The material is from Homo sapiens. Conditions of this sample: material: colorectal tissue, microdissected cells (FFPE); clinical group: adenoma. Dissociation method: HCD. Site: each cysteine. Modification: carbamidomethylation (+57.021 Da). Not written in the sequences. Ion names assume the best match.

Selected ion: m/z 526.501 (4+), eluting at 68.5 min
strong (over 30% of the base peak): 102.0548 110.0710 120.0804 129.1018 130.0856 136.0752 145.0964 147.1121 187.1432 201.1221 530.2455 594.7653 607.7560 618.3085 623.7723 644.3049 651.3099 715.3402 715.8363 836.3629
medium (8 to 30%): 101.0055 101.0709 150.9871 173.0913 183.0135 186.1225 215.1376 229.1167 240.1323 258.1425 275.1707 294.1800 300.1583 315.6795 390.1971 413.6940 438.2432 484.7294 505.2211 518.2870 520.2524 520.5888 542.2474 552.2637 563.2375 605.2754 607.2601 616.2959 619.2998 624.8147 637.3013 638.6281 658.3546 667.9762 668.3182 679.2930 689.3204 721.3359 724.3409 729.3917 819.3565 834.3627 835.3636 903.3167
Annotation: 147.11 is y1 +K | 294.18 is y2 +F | 552.26 is y4 +EE | 689.32 is y5 +H | 413.69 is y6^2+ +H | 484.73 is y8^2+ +AA | 542.25 is y9^2+ +D | 623.77 is y10^2+ +Y | 520.25 is y13^3+ +LAQ | 644.30 is y16^3+ +TRD | 667.98 is y17^3+ +A | 173.09 is b2 +TA | 658.35 is b6 | 729.39 is b7 +A | 129.10 is y1-H2O | 130.09 is y1-NH3 | 679.29 is y11-NH3^2+ | 145.10 is a2 | 101.07 is imm Q | 102.05 is imm E | 110.07 is imm H | 120.08 is imm F | 136.08 is imm Y | 520.59 is y13^3+ iso1
Ranking:
#1 TATRDLAQYDAAHHEEFK: firm
Formula: C91H135N27O31
Explained intensity: 45%
Backbone bonds with an ion: 13 of 17
Organism: Homo sapiens
Observed mass: 2101.975 Da